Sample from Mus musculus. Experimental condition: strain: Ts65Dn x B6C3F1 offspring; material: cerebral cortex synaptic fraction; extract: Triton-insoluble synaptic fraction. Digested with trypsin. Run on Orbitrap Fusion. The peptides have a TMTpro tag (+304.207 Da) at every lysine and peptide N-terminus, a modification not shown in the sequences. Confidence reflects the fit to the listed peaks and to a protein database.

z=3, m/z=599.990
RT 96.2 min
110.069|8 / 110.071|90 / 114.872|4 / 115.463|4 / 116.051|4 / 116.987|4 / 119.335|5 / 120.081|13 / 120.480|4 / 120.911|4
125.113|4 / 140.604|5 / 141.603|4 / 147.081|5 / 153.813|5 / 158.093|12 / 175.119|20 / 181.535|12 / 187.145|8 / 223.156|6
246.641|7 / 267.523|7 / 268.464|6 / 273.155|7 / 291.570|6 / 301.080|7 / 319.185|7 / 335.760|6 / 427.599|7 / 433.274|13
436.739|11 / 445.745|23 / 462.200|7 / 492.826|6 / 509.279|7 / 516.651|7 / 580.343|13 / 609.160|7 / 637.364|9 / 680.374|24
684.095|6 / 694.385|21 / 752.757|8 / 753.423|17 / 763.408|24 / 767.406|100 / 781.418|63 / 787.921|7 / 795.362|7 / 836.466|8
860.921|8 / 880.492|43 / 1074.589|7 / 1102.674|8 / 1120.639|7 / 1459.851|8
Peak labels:
- 175.12: y1
- 680.37: y6
- 767.41: y7
- 880.49: y8
- 509.28: y9++
- 433.27: b2
- 580.34: b3
- 637.36: b4
- 694.39: b5
- 781.42: b6
- 158.09: y1-NH3
- 763.41: b6-H2O
- 753.42: a6
- 110.07: imm(H)
- 120.08: imm(F)
First choice: AGFGGSHISGYATLR (secure, 99%)
Modifications: only the fixed ones
Intensity explained: 62%
Backbone bonds with an ion: 9 of 14
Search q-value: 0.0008
From protein: Ras association (RalGDS/AF-6) and pleckstrin homology domains 1 (Raph1, F2Z3U3)
Residues: 1232-1246
Precursor neutral mass: 1796.948 Da